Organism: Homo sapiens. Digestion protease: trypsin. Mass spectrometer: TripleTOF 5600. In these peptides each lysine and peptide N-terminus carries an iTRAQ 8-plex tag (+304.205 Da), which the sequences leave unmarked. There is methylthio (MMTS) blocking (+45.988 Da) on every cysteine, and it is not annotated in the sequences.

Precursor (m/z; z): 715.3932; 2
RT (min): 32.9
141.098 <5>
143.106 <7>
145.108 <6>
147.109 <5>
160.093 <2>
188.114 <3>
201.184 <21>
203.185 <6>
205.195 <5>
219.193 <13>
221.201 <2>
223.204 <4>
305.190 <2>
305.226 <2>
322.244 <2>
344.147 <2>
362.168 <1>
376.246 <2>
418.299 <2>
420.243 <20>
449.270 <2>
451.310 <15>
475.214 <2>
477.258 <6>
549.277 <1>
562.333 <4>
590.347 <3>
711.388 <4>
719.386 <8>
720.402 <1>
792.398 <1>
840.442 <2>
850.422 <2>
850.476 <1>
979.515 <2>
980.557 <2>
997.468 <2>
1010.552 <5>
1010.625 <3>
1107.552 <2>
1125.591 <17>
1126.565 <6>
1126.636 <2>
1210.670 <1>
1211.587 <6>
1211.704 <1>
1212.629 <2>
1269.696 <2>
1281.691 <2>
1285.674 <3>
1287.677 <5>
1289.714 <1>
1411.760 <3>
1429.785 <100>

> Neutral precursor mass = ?
Mass (neutral) 1428.772 Da, computed as (m/z − 1.00728) × 2.

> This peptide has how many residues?
A total of 7 residues.

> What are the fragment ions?
y1 at 451.310, y3 at 711.388, y4 at 840.442, y6 at 1010.552, b1 at 420.243, b2 at 477.258, b3 at 590.347, b4 at 719.386, b5 at 850.422, a2 at 449.270, precursor at 1429.785

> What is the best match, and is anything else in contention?
DGLEMEK (prob. 0.99)